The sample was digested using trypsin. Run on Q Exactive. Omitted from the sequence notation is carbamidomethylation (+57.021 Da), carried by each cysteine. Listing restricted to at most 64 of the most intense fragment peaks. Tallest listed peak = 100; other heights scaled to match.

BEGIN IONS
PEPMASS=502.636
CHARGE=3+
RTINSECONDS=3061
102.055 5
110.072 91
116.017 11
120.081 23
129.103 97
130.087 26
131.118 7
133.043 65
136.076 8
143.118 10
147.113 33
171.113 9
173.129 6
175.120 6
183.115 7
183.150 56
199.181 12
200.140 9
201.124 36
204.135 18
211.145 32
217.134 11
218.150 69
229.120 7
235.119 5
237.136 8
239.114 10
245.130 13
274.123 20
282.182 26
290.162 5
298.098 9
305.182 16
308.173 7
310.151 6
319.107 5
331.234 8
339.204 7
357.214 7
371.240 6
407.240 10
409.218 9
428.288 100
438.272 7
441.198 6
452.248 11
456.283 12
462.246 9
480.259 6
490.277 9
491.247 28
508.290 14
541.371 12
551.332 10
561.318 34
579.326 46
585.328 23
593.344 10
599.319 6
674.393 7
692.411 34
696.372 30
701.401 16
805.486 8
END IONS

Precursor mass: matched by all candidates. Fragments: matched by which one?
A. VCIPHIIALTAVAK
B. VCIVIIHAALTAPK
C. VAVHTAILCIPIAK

Candidate C. Per candidate, the matched b and y ions number 2 for A, 1 for B and 12 for C.

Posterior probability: 99%
Assigned peaks:
immonium H: 110.072
y1-H2O: 129.103
y1-NH3: 130.087
immonium C(cam): 133.043
a2: 143.118
y1: 147.113
b2: 171.113
int. IP-CO: 183.150
y2-H2O: 200.140
y2-NH3: 201.124
int. IP: 211.145
y2: 218.150
int. VH: 237.136
int. HT: 239.114
int. LC: 274.123
int. PIA: 282.182
int. AVH: 308.173
int. HTA: 310.151
y3: 331.234
b4: 407.240
int. AVHT: 409.218
y4: 428.288
b5-H2O: 490.277
b5: 508.290
y5: 541.371
a6: 551.332
b6-H2O: 561.318
b6: 579.326
b7-H2O: 674.393
b7: 692.411
y6: 701.401
b8: 805.486
Apparently also in the isolation window: DLKVEICSACHPFFTGK (4+), giving y2 204.135, b2 229.120, y3 305.182, b3 357.214, y4 452.248, b4 456.283, b5 585.328, y5 599.319, y6 696.372